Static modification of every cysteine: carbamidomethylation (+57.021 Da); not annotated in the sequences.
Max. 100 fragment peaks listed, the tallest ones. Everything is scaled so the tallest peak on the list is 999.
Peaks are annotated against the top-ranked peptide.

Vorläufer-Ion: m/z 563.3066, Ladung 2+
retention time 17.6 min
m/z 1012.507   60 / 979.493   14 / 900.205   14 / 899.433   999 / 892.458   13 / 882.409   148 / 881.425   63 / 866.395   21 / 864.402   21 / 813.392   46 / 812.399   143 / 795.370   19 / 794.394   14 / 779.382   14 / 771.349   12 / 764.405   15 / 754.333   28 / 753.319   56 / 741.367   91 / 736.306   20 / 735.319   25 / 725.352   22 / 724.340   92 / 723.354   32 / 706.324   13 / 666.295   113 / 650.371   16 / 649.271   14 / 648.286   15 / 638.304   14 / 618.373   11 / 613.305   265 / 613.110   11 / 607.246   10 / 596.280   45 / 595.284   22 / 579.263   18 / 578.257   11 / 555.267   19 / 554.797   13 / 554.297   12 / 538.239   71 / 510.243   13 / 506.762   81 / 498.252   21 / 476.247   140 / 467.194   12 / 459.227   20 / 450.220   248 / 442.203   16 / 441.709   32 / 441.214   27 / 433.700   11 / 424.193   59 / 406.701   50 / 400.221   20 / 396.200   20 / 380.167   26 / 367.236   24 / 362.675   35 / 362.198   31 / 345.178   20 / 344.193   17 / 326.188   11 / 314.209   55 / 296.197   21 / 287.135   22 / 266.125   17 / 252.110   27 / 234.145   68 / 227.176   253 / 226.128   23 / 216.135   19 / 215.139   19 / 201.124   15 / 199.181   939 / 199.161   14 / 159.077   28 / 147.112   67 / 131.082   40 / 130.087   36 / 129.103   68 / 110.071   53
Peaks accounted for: y1 (147.112), y2 (234.145), y3 (362.198), y4 (476.247), y5 (613.305), y6 (741.367), y7 (812.399), y7^2+ (406.701), y8 (899.433), y8^2+ (450.220), y9 (1012.507), y9^2+ (506.762), b2 (227.176), b3 (314.209), b6 (650.371), b7 (764.405), b8 (892.458), b9 (979.493), y1-H2O (129.103), y1-NH3 (130.087), y2-H2O (216.135), y3-H2O (344.193), y3-NH3 (345.178), y4-NH3 (459.227), y5-NH3 (596.280), y6-H2O (723.354), y6-NH3 (724.340), y6-NH3^2+ (362.675), y7-H2O (794.394), y7-NH3 (795.370), y8-H2O (881.425), y8-NH3 (882.409), y8-H2O^2+ (441.214), y8-NH3^2+ (441.709), y9-NH3^2+ (498.252), b3-H2O (296.197), b4-H2O (367.236), a2 (199.181), prec-H2O^2+ (554.297), prec-NH3^2+ (554.797), int SA-CO (131.082), int SA (159.077), int IS (201.124), int HN (252.110), int QH (266.125), int SAQ (287.135), int QHN (380.167), int ISAQ (400.221), int SAQH (424.193), imm. H (110.071)
Best hit: LISAQHNQSK
Assignment confidence: 0.99
Also possible: none
Molecular formula: C47H80N16O16; Calculated mass: 1124.5938 Da; Explained intensity: 86%; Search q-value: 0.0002; Taxon: Homo sapiens; Precursor neutral mass: 1124.599 Da; Residues the ladder does not order: none

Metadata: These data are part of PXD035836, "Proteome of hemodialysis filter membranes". The sample was obtained from Homo sapiens. Sample conditions: material: hemodialysis membrane eluate; clinical group: end stage renal disease; treatment: hemodialysis; extract: chaotropic buffer elution; time: day 5; method: Orbitrap Exploris 480 with FAIMS. Digestion enzyme: trypsin. Fragmentation technique: HCD.